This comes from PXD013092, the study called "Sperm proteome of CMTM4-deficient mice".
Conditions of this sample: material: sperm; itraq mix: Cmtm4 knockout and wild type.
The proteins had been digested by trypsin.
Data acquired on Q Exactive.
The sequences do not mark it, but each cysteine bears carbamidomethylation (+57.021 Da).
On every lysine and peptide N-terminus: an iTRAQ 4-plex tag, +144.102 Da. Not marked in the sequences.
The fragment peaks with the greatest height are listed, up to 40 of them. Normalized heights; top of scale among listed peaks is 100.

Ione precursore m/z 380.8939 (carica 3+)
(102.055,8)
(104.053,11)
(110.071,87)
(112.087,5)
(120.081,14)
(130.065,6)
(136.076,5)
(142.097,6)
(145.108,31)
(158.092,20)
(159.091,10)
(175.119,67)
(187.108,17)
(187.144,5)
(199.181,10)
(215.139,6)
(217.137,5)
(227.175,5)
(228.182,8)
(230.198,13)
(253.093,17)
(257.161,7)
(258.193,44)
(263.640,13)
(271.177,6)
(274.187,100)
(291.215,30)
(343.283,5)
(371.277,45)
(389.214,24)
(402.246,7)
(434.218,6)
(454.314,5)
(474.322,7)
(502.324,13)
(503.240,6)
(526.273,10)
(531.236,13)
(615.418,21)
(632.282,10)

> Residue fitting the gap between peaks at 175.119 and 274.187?
The match is valine (V): gap 99.068, residue mass 99.068.

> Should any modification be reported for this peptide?
Modifications to report: none.

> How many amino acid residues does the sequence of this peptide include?
Its length is 8 residues.

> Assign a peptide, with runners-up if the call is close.
LIMLHDVR
Certainty: 99%
Other possibilities: none in contention

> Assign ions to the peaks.
104.053,imm(M)
110.071,imm(H)
112.087,imm(R-NH3)
145.108,tag ion
158.092,y1-NH3
175.119,y1
230.198,a1
253.093,internal HD
257.161,y2-NH3
258.193,b1
263.640,y4^2
274.187,y2
343.283,a2
371.277,b2
389.214,y3
474.322,a3
526.273,y4

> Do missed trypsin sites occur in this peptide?
No missed sites.

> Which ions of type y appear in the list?
y1, y2, y3 and y4.

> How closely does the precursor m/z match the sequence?
Taking 380.8942 as the calculated m/z, the error equals -0.7 ppm.